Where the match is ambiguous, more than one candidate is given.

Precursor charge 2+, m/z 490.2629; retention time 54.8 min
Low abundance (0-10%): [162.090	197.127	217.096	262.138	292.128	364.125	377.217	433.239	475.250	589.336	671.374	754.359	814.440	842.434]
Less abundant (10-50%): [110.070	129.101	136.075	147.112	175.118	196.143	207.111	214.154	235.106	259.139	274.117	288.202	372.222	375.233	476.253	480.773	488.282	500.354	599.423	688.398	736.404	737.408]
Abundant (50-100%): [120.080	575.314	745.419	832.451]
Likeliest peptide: FSGLSAELR
Reliability: 0.99
Monoisotopic mass: 978.5134 Da | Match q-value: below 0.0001 | Protein match: ATP-binding cassette sub-family A member 2 (ABCA2, Q9BZC7) | Taxon: Homo sapiens | Neutral mass: 978.511 Da
Fragment assignments:
175.12 y(1)+
288.20 y(2)+
488.28 y(4)+
575.31 y(5)+
688.40 y(6)+
745.42 y(7)+
832.45 y(8)+
235.11 b(2)+
292.13 b(3)+
671.37 y(6)-NH3+
814.44 y(8)-H2O+
217.10 b(2)-H2O+
274.12 b(3)-H2O+
207.11 a(2)+
120.08 immonium F

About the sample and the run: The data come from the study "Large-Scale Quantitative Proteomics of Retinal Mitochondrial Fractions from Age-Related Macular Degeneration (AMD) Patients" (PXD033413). The sample was prepared from Homo sapiens. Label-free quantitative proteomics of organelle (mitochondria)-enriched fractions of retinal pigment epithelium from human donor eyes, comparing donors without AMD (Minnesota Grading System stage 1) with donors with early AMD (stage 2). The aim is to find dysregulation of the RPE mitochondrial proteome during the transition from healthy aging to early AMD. Sample conditions: material: retinal pigment epithelium, organelle-enriched fraction; clinical group: no AMD (Minnesota Grading System stage 1). Proteins were proteolysed with trypsin. Acquisition instrument: Orbitrap Fusion Lumos.